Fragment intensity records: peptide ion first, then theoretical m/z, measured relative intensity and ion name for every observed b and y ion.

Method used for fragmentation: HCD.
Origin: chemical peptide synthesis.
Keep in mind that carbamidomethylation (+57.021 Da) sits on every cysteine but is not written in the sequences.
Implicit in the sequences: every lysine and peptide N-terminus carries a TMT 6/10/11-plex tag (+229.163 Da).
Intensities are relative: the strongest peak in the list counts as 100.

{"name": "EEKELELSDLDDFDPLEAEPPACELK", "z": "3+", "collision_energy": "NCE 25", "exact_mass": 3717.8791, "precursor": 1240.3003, "ions": [[376.276, 5, "y1"], [489.360, 3, "y2"], [522.292, 67, "y7 2+"], [608.845, 3, "b6 2+"], [618.402, 3, "y3"], [766.416, 12, "b9 2+"], [778.433, 2, "y4"], [791.921, 14, "y12 2+"], [822.958, 3, "b10 2+"], [849.435, 3, "y13 2+"], [880.472, 12, "b11 2+"], [937.985, 17, "b12 2+"], [946.523, 8, "y6"], [1011.520, 11, "b13 2+"], [1043.576, 100, "y7"], [1069.033, 79, "b14 2+"], [1117.559, 2, "b15 2+"], [1172.618, 17, "y8"], [1174.101, 16, "b16 2+"], [1238.623, 26, "b17 2+"], [1243.655, 17, "y9"], [1274.141, 18, "b18 2+"], [1338.663, 62, "b19 2+"], [1372.698, 6, "y10"], [1531.826, 2, "b9"], [1582.835, 17, "y12"]]}

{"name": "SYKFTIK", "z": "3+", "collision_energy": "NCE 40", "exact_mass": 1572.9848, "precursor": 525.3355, "ions": [[317.202, 45, "b1"], [376.276, 100, "y1"], [419.265, 24, "b3 2+"], [480.266, 24, "b2"], [489.360, 45, "y2"], [492.800, 27, "b4 2+"], [543.323, 58, "b5 2+"], [547.871, 21, "y5 2+"], [590.407, 58, "y3"], [599.865, 24, "b6 2+"], [629.402, 27, "y6 2+"], [737.476, 61, "y4"], [837.523, 6, "b3"], [984.592, 6, "b4"], [1085.640, 9, "b5"], [1198.724, 3, "b6"]]}

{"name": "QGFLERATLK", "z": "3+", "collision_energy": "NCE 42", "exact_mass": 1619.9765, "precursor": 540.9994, "ions": [[120.081, 22, "immonium F"], [245.184, 1, "y2 2+"], [358.229, 36, "b1"], [376.276, 100, "y1"], [409.276, 34, "y5 2+"], [415.250, 39, "b2"], [473.798, 4, "y6 2+"], [480.777, 22, "b6 2+"], [489.360, 45, "y2"], [516.295, 2, "b7 2+"], [530.340, 5, "y7 2+"], [562.319, 74, "b3"], [566.819, 6, "b8 2+"], [590.407, 37, "y3"], [603.874, 3, "y8 2+"], [623.361, 5, "b9 2+"], [632.385, 45, "y9 2+"], [661.445, 37, "y4"], [675.403, 34, "b4"], [804.445, 19, "b5"]]}

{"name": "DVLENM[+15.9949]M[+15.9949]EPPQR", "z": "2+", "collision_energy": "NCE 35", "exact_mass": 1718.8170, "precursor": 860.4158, "ions": [[175.119, 16, "y1"], [303.178, 1, "y2"], [345.197, 44, "b1"], [400.230, 3, "y3"], [444.266, 25, "b2"], [497.283, 100, "y4"], [557.350, 17, "b3"], [626.326, 4, "y5"], [686.392, 18, "b4"], [800.435, 11, "b5"], [947.471, 1, "b6"], [1417.654, 1, "b10"]]}

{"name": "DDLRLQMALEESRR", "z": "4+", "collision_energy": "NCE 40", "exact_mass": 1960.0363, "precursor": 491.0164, "ions": [[166.114, 2, "y2 2+"], [175.119, 54, "y1"], [209.630, 40, "y3 2+"], [274.151, 17, "y4 2+"], [331.220, 1, "y2"], [338.672, 4, "y5 2+"], [345.197, 37, "b1"], [365.208, 6, "b4 2+"], [395.214, 4, "y6 2+"], [418.252, 3, "y3"], [421.750, 3, "b5 2+"], [430.733, 9, "y7 2+"], [460.224, 100, "b2"], [463.586, 2, "y11 3+"], [485.780, 23, "b6 2+"], [496.253, 12, "y8 2+"], [501.280, 74, "y12 3+"], [539.623, 5, "y13 3+"], [547.295, 4, "y4"], [551.300, 19, "b7 2+"], [560.282, 9, "y9 2+"], [573.308, 16, "b3"], [586.818, 19, "b8 2+"], [616.824, 16, "y10 2+"], [643.360, 10, "b9 2+"], [676.337, 4, "y5"], [707.882, 8, "b10 2+"], [772.403, 8, "b11 2+"], [789.421, 2, "y6"]]}

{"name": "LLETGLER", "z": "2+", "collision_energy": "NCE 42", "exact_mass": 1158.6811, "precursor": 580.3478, "ions": [[175.119, 100, "y1"], [304.162, 5, "y2"], [343.254, 39, "b1"], [417.246, 2, "y3"], [456.338, 18, "b2"], [474.267, 5, "y4"], [575.315, 19, "y5"], [585.381, 17, "b3"], [686.429, 7, "b4"], [704.357, 5, "y6"], [743.450, 27, "b5"], [817.441, 11, "y7"], [856.534, 7, "b6"]]}